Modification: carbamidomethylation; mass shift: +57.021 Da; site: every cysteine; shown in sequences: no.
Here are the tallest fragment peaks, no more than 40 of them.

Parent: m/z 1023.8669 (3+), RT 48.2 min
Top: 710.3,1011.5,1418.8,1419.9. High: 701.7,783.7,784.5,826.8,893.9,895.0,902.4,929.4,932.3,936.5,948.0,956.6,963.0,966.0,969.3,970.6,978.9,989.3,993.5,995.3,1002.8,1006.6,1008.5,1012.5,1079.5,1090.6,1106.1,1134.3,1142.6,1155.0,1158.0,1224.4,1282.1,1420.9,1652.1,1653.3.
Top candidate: GGDE[Methyl]DLYKKLNSAVFPGGQGGPLMHVIAGK
Confidence: 0.15
Also possible: GGDED[Methyl]LYKKLNSAVFPGGQGGPLMHVIAGK (confidence 0.10); GGD[Methyl]EDLYKKLNSAVFPGGQGGPLMHVIAGK (confidence 0.05)
Neutral mass: 3068.579 Da
Ions assigned, assuming the first:
mz,ion
710.3,y15^2
1418.8,y15
1419.9,y15 13C
826.8,b15^2
783.7,y16^2
1652.1,b15
969.3,y20^2
1079.5,y11
1158.0,b23^2
932.3,b18^2

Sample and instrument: For digestion, trypsin was used. How were the spectra acquired? On LTQ Orbitrap Elite, using CID. Fragment masses are of low resolution, good to about 0.5 m/z.